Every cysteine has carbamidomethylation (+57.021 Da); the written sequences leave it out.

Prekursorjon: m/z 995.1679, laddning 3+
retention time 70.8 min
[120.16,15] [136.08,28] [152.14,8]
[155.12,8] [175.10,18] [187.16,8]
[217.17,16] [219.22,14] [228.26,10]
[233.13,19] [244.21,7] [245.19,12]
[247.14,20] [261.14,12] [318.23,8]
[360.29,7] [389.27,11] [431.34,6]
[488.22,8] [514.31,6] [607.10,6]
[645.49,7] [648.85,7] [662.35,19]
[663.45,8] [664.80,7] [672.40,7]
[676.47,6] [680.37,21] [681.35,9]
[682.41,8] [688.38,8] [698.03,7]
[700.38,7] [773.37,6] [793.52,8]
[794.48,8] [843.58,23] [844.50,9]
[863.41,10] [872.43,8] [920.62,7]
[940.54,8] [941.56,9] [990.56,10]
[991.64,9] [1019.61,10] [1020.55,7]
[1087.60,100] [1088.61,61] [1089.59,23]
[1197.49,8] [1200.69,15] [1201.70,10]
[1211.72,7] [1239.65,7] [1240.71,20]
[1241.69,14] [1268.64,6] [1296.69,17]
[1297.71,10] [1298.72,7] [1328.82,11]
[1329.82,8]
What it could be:
* FGSTLGHYGVGYGPYVQLPFYGSFTLR: 99%
Mods: none
Precursor mass error: +3.8 ppm
Share of listed intensity explained: 57%
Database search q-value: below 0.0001
Stretches of unproven order: F1-H7, G11-G13, P14-V16, G22-F24, T25-L26
Assignments:
| m/z | ion |
|---|---|
| 175.10 | y1 |
| 389.27 | y3 |
| 680.37 | y6 |
| 843.58 | y7 |
| 990.56 | y8 |
| 1087.60 | y9 |
| 1200.69 | y10 |
| 1328.82 | y11 |
| 664.80 | y11 2+ |
| 700.38 | b7 |
| 863.41 | b8 |
| 920.62 | b9 |
| 1019.61 | b10 |
| 1296.69 | b13 |
| 648.85 | b13 2+ |
| 662.35 | y6-H2O |
| 187.16 | b2-H2O |
| 488.22 | b5-H2O |
| 688.38 | b14-H2O 2+ |
| 672.40 | a7 |
| 120.16 | Imm-F |
| 136.08 | Imm-Y |
| 681.35 | y6 13C |
| 1020.55 | b10 13C |
| 1088.61 | y9 13C |
| 1201.70 | y10 13C |
| 1297.71 | b13 13C |
| 1329.82 | y11 13C |

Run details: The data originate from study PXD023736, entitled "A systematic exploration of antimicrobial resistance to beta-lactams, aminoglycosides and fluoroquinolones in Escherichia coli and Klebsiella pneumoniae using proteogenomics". Sample organism: Escherichia coli. Experimental condition: material: cell pellet; medium: Mueller-Hinton II broth; time: overnight culture. Enzyme used for proteolysis: trypsin. Instrument: Orbitrap Fusion Lumos, HCD. Fragment masses are of low resolution, good to about 0.5 m/z.